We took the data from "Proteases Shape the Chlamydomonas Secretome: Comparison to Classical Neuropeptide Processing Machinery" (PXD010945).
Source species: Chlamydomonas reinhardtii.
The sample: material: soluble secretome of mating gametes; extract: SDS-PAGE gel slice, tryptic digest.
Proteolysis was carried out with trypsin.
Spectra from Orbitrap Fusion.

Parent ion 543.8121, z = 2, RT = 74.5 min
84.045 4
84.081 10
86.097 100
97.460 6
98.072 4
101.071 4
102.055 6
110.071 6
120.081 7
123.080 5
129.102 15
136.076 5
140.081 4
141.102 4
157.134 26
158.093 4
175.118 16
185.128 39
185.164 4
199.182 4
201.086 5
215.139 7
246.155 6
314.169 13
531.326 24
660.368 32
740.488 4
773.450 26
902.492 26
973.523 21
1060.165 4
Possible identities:
1. IAELEATLAR | confident
Modified residues: none
Molecular formula: C47H83N13O16
Theoretical neutral mass: 1085.6081 Da
Precursor mass error: +1.4 ppm
Share of listed intensity explained: 80%
Cleavages seen: 7 of 9
Observed mass: 1085.610 Da
Order taken from the database: A6-L8
Ions assigned:
84.045 4 E-18 immonium
84.081 10 unknown
86.097 100 L/I immonium
97.460 6 unknown
98.072 4 unknown
101.071 4 unknown
102.055 6 E immonium
110.071 6 unknown
120.081 7 unknown
123.080 5 unknown
129.102 15 unknown
136.076 5 unknown
140.081 4 unknown
141.102 4 unknown
157.134 26 a2
158.093 4 y1-17
175.118 16 y1
185.128 39 b2
185.164 4 unknown
199.182 4 unknown
201.086 5 int AE
215.139 7 int TL
246.155 6 y2
314.169 13 b3
531.326 24 y5
660.368 32 y6
740.488 4 unknown
773.450 26 y7
902.492 26 y8
973.523 21 y9
1060.165 4 unknown